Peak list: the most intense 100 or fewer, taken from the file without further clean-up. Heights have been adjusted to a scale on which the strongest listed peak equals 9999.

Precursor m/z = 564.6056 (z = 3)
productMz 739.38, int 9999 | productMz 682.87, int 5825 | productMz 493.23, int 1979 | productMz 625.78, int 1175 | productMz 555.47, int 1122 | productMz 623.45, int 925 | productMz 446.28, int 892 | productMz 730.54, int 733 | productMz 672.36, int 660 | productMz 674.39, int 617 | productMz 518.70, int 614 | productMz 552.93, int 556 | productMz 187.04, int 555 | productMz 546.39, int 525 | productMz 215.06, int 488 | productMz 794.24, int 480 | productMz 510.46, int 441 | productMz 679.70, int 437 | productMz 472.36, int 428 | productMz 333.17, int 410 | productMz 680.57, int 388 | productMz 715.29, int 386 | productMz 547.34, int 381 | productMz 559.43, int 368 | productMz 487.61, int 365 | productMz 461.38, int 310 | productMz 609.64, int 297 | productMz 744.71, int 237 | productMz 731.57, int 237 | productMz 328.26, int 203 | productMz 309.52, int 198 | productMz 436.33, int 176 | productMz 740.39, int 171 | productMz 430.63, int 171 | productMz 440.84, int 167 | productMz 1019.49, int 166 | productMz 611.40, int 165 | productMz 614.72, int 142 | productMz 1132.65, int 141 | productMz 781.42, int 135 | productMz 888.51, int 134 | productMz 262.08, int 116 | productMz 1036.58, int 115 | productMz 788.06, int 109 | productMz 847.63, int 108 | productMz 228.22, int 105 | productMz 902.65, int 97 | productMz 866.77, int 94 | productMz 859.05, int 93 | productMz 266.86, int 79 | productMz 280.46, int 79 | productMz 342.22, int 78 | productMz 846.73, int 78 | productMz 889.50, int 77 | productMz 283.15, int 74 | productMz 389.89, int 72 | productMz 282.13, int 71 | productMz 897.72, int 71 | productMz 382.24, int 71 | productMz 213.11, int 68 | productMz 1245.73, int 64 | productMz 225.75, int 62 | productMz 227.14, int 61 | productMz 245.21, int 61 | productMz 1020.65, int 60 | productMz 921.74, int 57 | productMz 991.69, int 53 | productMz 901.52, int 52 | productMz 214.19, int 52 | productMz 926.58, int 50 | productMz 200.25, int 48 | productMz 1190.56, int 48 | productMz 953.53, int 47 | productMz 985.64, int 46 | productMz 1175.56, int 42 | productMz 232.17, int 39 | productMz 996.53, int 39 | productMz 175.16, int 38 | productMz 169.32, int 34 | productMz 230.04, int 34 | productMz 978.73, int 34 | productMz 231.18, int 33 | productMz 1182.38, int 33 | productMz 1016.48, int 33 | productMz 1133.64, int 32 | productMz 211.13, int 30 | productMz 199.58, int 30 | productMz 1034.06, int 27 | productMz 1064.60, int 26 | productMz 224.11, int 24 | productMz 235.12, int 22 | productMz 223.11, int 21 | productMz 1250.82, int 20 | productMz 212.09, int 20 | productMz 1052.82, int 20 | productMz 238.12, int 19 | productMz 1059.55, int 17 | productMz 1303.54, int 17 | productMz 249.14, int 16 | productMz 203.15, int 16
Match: DVINDVDYFHALDR
Confidence: confident
Calculated mass: 1690.7951 Da; Error: -0.1 ppm; Matched intensity: 61%; Bond coverage: 6 of 13; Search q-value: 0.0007; Protein match: Pyridoxal phosphate homeostasis protein (NWMN_1098, A0A0H3K8A7); Location: 86-99; Species: Staphylococcus aureus; Observed mass: 1690.795 Da; Residues whose order the peaks leave open: D1-V2, D5-V6, Y8-H10, A11-R14
Peaks accounted for:
- a2, 187.04
- b2, 215.06
- b3, 328.26
- y7^2+, 461.38
- y12^3+, 493.23
- y8^2+, 518.70
- y9-H2O^2+, 559.43
- b10^2+, 609.64
- y10^2+, 625.78
- y11^2+, 682.87
- y12-H2O^2+, 730.54
- y12^2+, 739.38

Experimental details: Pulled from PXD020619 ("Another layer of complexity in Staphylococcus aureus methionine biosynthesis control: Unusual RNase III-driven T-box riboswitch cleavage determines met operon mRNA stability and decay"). Taxonomy: Staphylococcus aureus subsp. aureus str. Newman. Sample conditions: strain: Newman; material: cells; medium: chemically defined medium without methionine; treatment: methionine addition after methionine deprivation; dose: 10 mM methionine. Peptides were generated by digestion with trypsin. Fragment tolerance: 0.5 m/z.